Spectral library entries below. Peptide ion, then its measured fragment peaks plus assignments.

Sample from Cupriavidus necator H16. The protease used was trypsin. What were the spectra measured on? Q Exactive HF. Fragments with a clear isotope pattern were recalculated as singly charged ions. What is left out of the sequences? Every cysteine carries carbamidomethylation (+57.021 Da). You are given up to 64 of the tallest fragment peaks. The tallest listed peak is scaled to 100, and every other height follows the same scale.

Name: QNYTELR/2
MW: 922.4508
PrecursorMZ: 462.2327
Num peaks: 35
101.071 22 a1+
107.050 9
115.087 6
116.071 5
128.082 5
129.066 4
129.102 4
136.076 100 Y immonium
158.093 10 y1-NH3+
160.042 5
175.119 36 y1+
178.053 11
181.061 12
197.103 11
198.088 11
209.056 9
211.034 19
215.137 3
225.099 13 b2-H2O+
226.082 13 b2-NH3+
250.119 3
271.176 6 y2-NH3+
281.310 3
288.203 53 y2+
344.124 10
349.119 4
357.699 4
359.028 6
399.234 7 y3-H2O+
417.246 26 y3+
445.174 7
518.295 33 y4+
681.359 19 y5+
682.350 5
795.418 4
Probability: 99%

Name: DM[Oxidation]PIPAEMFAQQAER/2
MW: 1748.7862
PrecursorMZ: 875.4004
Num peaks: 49
101.024 2
116.678 1
124.895 1
134.649 1
134.945 1
141.102 4 int PA-CO
142.357 1
153.958 2
169.097 6 int PA
170.033 2
171.077 8
175.119 7 y1+
182.045 40
183.149 100 int PI-CO
199.071 3 b2-CH4SO+
210.131 11
211.144 6 int PI
221.060 1
245.060 3 b2-H2O+
246.043 11
247.043 1
263.070 53 b2+
272.714 2
279.095 2
296.124 2 b3-CH4SO+
298.140 5 int PAE
331.133 3
342.112 2 b3-H2O+
360.123 8 b3+
375.199 2 y3+
381.211 2
409.207 4 b4-CH4SO+
429.180 3 int PAEM
445.211 12 a4+
451.114 2
473.203 8 b4+
503.255 2 y4+
631.322 2 y5+
702.352 3 y6+
849.420 4 y7+
980.463 5 y8+
1109.498 6 y9+
1180.546 2 y10+
1260.563 2 y11-NH3+
1277.596 97 y11+
1278.313 2
1279.588 4
1390.679 2 y12+
1487.724 9 y13+
Probability: 99%

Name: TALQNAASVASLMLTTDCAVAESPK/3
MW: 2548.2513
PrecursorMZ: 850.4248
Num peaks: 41
101.072 27 Q immonium
104.053 100 M immonium
104.796 15
116.051 15
123.267 14
129.102 24 y1-H2O+
130.087 18 y1-NH3+
131.118 15
145.097 51 a2+
147.113 35 y1+
171.112 15 int VA
173.092 73 b2+
188.034 15
210.102 96
211.727 12
217.137 30
226.155 19 y2-H2O+
240.137 15
242.150 22 int LQ
244.166 96 y2+
286.176 14 b3+
331.153 14
331.197 99 y3+
347.102 18 int DCA
392.381 14
460.241 20 y4+
531.281 68 y5+
599.314 14 b6+
824.424 13
838.442 23 b9-H2O+
861.409 18 y8+
892.423 15
909.473 17 b10-H2O+
976.438 30 y9+
996.494 29
1077.487 48 y10+
1078.510 18
1178.531 88 y11+
1291.603 35 y12+
1422.644 18 y13+
2474.315 16
Probability: 99%